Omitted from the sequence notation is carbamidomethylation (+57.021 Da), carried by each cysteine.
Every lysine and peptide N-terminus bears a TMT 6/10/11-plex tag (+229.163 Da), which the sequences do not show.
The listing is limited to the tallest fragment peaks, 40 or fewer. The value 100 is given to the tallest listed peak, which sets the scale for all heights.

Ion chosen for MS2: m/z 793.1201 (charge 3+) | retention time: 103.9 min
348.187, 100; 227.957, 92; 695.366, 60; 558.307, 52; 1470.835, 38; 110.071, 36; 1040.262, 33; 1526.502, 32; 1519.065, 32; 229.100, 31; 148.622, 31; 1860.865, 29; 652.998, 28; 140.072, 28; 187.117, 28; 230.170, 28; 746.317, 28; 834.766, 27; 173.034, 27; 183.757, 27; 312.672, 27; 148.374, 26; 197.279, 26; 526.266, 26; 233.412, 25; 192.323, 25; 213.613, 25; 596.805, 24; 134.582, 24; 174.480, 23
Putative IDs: {"NVDHVLPMTLENLLGLTLR": 0.60}
Measured neutral mass: 2376.338 Da
Peak identities:
| m/z | ion |
|---|---|
| 110.071 | imm. H |
| 230.170 | tag ion |
| 348.187 | b4++ |
| 558.307 | b3 |
| 695.366 | b4 |
| 1470.835 | y13 |

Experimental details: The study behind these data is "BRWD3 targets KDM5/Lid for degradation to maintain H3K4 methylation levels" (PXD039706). Origin (species): Drosophila melanogaster. Proteins were subjected to digestion with trypsin. The instrument was Orbitrap Fusion, and the fragmentation method was HCD.